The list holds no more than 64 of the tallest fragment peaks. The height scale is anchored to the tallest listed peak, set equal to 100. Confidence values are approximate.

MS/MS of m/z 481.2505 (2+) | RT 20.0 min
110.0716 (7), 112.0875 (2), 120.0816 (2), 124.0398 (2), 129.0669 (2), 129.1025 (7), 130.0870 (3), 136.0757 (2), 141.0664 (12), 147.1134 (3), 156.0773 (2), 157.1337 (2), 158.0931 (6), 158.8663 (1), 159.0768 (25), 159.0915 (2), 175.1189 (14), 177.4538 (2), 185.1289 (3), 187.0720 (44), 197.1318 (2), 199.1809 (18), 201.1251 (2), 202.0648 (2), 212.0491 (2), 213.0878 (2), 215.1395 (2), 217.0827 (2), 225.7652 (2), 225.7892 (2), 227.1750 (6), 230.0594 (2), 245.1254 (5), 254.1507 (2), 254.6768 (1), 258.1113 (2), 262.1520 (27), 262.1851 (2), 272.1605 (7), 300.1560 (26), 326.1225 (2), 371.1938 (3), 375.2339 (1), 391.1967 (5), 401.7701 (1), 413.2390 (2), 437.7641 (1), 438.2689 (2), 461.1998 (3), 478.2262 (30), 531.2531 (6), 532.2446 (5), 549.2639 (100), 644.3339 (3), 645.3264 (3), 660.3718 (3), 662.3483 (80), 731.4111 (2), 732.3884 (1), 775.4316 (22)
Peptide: GEIIASESR - 0.99
Mass error: -1.2 ppm
Share of listed intensity explained: 82%
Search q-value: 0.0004
Neutral mass: 960.486 Da
Residues whose order the peaks leave open: G1-E2
Peak annotations: 549.2639 = y(5) | 662.3483 = y(6) | 187.0720 = b(2) | 478.2262 = y(4) | 262.1520 = y(2) | 300.1560 = b(3) | 159.0768 = a(2) | 775.4316 = y(7) | 199.1809 = internal II-CO | 175.1189 = y(1) | 272.1605 = a(3) | 227.1750 = internal II | 531.2531 = y(5)-H2O | 158.0931 = y(1)-NH3 | 245.1254 = y(2)-NH3 | 391.1967 = y(3) | 185.1289 = internal IA | 644.3339 = y(6)-H2O | 461.1998 = y(4)-NH3 | 645.3264 = y(6)-NH3 | 157.1337 = internal IA-CO | 217.0827 = internal SE | 413.2390 = b(4) | 112.0875 = immonium R-NH3

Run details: The sample derives from Triticum aestivum. Sample conditions: material: protoplasts; genotype: transient expression of TaSGT1-GFP; treatment: bait TaSGT1-GFP; time: 16 h after transfection; extract: immunoprecipitation eluate. The proteins had been digested by trypsin. The method of fragmentation was HCD.